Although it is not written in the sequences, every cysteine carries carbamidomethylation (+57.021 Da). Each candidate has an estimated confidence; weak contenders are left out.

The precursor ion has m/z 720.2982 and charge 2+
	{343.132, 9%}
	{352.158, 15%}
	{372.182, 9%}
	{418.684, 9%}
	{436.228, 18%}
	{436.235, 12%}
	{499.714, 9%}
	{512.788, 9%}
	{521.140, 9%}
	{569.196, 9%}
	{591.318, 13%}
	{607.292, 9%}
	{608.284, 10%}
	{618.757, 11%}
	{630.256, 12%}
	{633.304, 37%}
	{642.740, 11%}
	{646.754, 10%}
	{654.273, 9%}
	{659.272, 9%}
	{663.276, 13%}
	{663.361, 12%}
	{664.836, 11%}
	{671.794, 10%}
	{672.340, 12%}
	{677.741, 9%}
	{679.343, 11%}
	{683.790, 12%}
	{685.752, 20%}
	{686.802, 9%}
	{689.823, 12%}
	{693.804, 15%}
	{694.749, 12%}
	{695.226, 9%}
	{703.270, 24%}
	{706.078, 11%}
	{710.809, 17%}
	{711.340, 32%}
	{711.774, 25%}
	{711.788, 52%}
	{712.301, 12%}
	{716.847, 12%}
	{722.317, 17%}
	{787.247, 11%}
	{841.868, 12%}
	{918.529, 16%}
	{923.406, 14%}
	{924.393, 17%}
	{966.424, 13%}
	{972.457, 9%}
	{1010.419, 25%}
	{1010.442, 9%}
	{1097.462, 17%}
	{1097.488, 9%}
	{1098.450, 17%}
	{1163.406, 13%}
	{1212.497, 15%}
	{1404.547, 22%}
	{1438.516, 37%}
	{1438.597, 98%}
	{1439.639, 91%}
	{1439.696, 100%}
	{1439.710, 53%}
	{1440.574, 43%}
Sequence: NNNSSSNN(+0.98)GNGGFR
Conf.: leaning
Competing matches: NNNSSSNNGN(+0.98)GGFR [doubtful]
Same sequence; the site is what is uncertain.
Protein match: Translation initiation factor IF-2 (D1632_09330, A0A3M7LAM7) | Residues: 150-163 | Species: Chryseobacterium nematophagum | Neutral mass: 1438.582 Da
Annotated peaks, assuming the first:
343.132	b3
418.684	y8^2+
436.228	y4
607.292	y6
654.273	y13-H2O^2+
663.276	y13^2+
711.788	precursor-NH3^2+
722.317	y7
923.406	y9
1010.419	y10
1097.462	y11

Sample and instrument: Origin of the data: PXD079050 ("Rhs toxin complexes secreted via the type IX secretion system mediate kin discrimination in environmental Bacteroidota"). Sample source (organism): Chryseobacterium nematophagum. The study asks how Rhs toxin complexes (RtnA, RtnB, RtnC) of Chryseobacterium nematophagum are secreted and whether secretion depends on the type IX secretion system. Culture supernatant proteins (secretomes) from wild type and a T9SS mutant were compared by label-free proteomics, three replicates each. The sample: material: culture supernatant (secreted proteins); genotype: wild type; time: overnight culture; extract: TCA precipitation. Protease for the digest: trypsin. Which instrument? timsTOF HT.